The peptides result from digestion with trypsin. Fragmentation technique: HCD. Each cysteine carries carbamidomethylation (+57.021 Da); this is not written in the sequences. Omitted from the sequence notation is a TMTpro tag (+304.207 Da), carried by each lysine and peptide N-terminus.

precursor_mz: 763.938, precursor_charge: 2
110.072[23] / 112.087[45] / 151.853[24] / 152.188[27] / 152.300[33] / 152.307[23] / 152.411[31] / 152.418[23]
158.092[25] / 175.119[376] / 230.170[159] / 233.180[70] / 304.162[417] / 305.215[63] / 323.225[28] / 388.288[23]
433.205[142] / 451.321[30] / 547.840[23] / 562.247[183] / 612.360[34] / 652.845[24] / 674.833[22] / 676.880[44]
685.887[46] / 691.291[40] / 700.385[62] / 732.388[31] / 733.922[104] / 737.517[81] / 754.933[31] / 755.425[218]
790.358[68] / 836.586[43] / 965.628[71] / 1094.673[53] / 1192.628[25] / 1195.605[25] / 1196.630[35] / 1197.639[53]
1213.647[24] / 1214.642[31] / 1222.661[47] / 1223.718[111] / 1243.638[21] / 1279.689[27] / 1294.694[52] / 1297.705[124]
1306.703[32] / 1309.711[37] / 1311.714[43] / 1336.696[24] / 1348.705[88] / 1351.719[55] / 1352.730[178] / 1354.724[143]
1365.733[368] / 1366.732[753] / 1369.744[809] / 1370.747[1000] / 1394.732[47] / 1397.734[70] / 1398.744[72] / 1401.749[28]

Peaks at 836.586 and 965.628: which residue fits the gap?
The observed gap, 129.042, agrees with the residue mass of glutamate (E), 129.043.

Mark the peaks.
m/z 112.087: immonium R-NH3
m/z 158.092: y1-NH3
m/z 175.119: y1
m/z 304.162: y2
m/z 305.215: cleaved tag
m/z 433.205: y3
m/z 547.840: b4^2
m/z 562.247: y4
m/z 612.360: b5^2
m/z 676.880: b6^2
m/z 691.291: y5
m/z 737.517: b1
m/z 754.933: precursor-H2O^2
m/z 755.425: precursor-NH3^2
m/z 790.358: y6
m/z 836.586: b2
m/z 965.628: b3
m/z 1094.673: b4
m/z 1223.718: b5

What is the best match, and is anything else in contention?
* KVEEEER 0.99